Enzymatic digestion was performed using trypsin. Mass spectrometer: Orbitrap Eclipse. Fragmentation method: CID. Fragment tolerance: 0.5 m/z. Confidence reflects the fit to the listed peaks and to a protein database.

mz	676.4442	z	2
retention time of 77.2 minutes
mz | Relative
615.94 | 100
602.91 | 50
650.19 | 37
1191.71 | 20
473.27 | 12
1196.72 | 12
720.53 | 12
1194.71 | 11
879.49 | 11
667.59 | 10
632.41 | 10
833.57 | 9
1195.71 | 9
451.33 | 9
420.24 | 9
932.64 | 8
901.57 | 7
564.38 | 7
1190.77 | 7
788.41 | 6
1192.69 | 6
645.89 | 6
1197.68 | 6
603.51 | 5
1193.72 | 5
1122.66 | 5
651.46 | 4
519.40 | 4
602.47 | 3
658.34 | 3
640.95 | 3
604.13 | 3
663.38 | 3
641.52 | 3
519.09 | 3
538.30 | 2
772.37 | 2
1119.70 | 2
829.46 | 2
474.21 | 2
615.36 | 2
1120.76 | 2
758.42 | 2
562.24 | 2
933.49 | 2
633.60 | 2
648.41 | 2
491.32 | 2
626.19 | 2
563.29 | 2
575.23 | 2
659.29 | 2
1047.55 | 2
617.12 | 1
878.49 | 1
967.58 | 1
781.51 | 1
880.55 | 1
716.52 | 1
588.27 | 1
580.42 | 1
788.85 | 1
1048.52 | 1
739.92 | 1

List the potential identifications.
(+304.21)-DVIGVLK(+304.21) 0.99

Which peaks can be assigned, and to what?
451.33 -> y1, 564.38 -> y2, 663.38 -> y3, 720.53 -> y4, 833.57 -> y5, 932.64 -> y6, 420.24 -> b1, 519.40 -> b2, 632.41 -> b3, 788.41 -> b5, 901.57 -> b6, 615.36 -> b3-NH3, 667.59 -> prec-H2O^2, 633.60 -> b3 13C, 933.49 -> y6 13C

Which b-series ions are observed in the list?
b1, b2, b3, b5 and b6.

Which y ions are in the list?
y1, y2, y3, y4, y5 and y6.

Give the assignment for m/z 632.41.
The annotation at m/z 632.41 is b3, which stands for the first 3 residues (DVI), charge 1+.